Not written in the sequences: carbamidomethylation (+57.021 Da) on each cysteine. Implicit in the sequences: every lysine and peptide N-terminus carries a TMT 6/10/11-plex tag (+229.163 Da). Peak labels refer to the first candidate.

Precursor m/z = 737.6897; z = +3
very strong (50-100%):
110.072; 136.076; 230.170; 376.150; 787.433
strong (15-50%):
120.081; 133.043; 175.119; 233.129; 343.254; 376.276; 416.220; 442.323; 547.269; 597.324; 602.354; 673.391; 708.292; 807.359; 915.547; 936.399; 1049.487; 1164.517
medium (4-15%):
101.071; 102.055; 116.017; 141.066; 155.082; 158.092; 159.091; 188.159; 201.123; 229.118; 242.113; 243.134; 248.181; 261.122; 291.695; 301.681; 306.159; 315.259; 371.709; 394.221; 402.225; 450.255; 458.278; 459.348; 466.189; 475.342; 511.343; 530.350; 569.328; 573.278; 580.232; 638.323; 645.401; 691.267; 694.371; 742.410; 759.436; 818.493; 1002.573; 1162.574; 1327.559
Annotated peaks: [(101.071, "imm(Q)"), (102.055, "imm(E)"), (133.043, "imm(C(cam))"), (136.076, "imm(Y)"), (158.092, "y1-NH3"), (175.119, "y1"), (201.123, "int. DL-CO"), (229.118, "int. DL"), (230.170, "whole tag"), (233.129, "int. PY-CO"), (243.134, "int. LE"), (261.122, "int. PY"), (306.159, "y2"), (315.259, "a1"), (343.254, "b1"), (376.150, "int. PYD"), (442.323, "b2"), (466.189, "y3"), (580.232, "y4"), (602.354, "b3"), (673.391, "b4"), (691.267, "y5-NH3"), (708.292, "y5"), (759.436, "a5"), (787.433, "b5"), (807.359, "y6"), (936.399, "y7"), (1049.487, "y8"), (1162.574, "b8"), (1164.517, "y9")]
Sequence: LVCANPYDLEVQNCMR
Reliability: very high, 99%
PTMs: only the fixed ones
Chemical formula: C90[13C]4H152N25[15N]O29S3
Mass error: -0.6 ppm
Cleavages seen: 14 of 15
Protein match: C-C motif chemokine ligand 23 (CCL23, A0A8C0RPY4)
Organism: Canis lupus
Observed mass: 2210.047 Da

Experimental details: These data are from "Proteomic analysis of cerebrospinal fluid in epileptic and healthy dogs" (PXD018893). The specimen is from Canis lupus familiaris. Sample conditions: material: cerebrospinal fluid. Digest: trypsin. Acquired on Q Exactive Plus.